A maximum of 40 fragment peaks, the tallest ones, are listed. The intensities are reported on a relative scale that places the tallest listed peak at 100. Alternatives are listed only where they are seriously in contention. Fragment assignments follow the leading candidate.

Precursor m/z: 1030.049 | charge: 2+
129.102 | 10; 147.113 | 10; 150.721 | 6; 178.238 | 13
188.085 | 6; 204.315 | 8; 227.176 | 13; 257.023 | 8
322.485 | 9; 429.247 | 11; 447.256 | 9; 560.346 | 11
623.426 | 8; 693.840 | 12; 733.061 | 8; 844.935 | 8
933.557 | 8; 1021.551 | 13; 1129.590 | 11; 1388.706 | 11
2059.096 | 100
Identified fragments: precursor 2059.096, precursor-NH3++ 1021.551, b2 227.176, b12++ 693.840, b10 1129.590, y4-H2O 429.247, y5 560.346, y1-H2O 129.102, y1 147.113, y4 447.256
Candidate: LLETSKDNEVQELLQTAK
Match probability: 0.90
PTMs: none; Chemical formula: C88H151N23O33; Calculated monoisotopic mass: 2058.0845 Da; Cleavages seen: 6 of 17; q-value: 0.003; From protein: Tetratricopeptide repeat protein 4-like (LOC113494185, A0A7E5VIU9); Residues: 191-208; Order taken from the database: E3-V10, Q11-E12, Q15-A17

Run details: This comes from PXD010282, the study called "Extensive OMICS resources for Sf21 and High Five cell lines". Species in the dataset: Spodoptera frugiperda and Trichoplusia ni. Sample conditions: strain: High Five; material: cells; extract: tryptic peptides, high pH reversed-phase prefractionated; method: MaxQuant Andromeda peak list, HCD FTMS. The digestion used trypsin. Fragment peaks have been charge-reduced to 1+ wherever their charge could be determined.